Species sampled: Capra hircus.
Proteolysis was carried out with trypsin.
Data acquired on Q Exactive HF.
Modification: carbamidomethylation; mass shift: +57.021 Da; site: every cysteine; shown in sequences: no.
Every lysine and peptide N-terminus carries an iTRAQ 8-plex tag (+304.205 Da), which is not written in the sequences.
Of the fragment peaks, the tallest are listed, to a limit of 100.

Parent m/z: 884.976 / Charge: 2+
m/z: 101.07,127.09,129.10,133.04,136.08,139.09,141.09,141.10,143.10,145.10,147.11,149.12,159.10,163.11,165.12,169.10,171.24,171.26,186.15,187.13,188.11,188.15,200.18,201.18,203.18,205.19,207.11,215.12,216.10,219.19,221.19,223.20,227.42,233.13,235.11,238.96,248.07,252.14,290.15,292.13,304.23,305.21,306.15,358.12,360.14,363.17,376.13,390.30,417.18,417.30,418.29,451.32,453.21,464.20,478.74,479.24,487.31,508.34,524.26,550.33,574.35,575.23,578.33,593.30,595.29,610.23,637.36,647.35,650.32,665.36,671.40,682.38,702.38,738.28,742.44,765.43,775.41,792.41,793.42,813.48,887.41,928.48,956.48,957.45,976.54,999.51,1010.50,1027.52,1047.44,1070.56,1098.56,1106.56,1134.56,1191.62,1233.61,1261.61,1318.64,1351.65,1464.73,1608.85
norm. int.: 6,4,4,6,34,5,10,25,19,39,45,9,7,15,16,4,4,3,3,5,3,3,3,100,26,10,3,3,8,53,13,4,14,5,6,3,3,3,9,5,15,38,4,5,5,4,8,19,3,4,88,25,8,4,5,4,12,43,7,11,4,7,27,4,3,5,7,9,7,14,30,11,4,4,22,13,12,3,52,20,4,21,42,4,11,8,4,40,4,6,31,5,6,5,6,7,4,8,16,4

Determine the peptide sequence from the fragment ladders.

The precursor at m/z 884.976, charge 2+, has a neutral mass of 1767.937 Da.

y ladder as read from the C-terminus, with water plus a proton (19.018) as the base:
y1 451.32: +432.30 = K(+304.21)
y2 508.34: +57.02 = G
y3 671.40: +163.06 = Y
y4 742.44: +71.04 = A
y5 813.48: +71.04 = A
y6 976.54: +163.06 = Y
y8 1191.62: +215.08 = a mass that would fit N + T, or Q + S
y9 1351.65: +160.03 = C(+57.02)
What remains between the final y ion and the whole peptide (MH+)? 417.29 = L/I with the terminal +304.21

b ladder, read from the N-terminal end, beginning with a proton (1.007):
b1 418.29: +417.28 = L/I with the terminal +304.21
b2 578.33: +160.04 = C(+57.02)
b3 665.36: +87.03 = S
b4 793.42: +128.06 = Q
b5 956.48: +163.06 = Y
b6 1027.52: +71.04 = A
b7 1098.56: +71.04 = A
b8 1261.61: +163.05 = Y
b9 1318.64: +57.03 = G
Gap from the last b ion to MH+ - H2O: 432.29 = K(+304.21)

ICSQYAAYGK is the matched peptide, and its calculated mass is 1767.944 Da. Caveat: nothing in these steps tells L from I.

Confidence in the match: 0.99
Fragment annotation:
101.07,imm. Q
133.04,imm. C(cam)
136.08,imm. Y
207.11,internal YA-CO
216.10,internal SQ
235.11,internal YA
248.07,internal CS
292.13,internal QY
305.21,whole tag
358.12,internal CSQ-H2O
363.17,internal QYA
376.13,internal CSQ
390.30,a1
418.29,b1
451.32,y1
508.34,y2
550.33,a2
578.33,b2
637.36,a3
647.35,b3-H2O
665.36,b3
671.40,y3
742.44,y4
775.41,b4-H2O
793.42,b4
813.48,y5
928.48,a5
956.48,b5
976.54,y6
1010.50,b6-NH3
1027.52,b6
1070.56,a7
1098.56,b7
1191.62,y8
1233.61,a8
1261.61,b8
1318.64,b9
1351.65,y9